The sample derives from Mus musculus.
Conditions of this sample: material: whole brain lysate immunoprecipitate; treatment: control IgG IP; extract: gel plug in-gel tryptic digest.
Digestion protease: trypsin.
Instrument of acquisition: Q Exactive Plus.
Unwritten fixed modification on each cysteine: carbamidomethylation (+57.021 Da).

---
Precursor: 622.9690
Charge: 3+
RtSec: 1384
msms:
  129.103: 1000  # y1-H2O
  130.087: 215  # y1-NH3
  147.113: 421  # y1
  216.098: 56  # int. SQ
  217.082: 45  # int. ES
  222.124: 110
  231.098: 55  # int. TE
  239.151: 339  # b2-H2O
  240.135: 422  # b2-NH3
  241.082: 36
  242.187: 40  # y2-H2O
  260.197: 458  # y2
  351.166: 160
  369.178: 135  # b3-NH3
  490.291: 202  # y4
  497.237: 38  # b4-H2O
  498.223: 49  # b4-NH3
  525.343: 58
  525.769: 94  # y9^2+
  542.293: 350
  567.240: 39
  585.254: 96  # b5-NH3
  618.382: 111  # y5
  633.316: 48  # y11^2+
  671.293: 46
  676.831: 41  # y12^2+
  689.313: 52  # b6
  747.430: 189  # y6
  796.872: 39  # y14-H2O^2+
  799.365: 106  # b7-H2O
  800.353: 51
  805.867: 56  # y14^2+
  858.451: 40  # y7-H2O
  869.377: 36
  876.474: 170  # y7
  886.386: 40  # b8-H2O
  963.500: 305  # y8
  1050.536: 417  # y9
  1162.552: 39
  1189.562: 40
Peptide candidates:
1) QKEESSQSSEEKTELK, probability 99%
Precursor error: -0.1 ppm | Intensity explained: 85% | Taxon: Mus musculus | Measured neutral mass: 1865.885 Da | Order not fixed by the main ion series: Q1-K2, T13-E14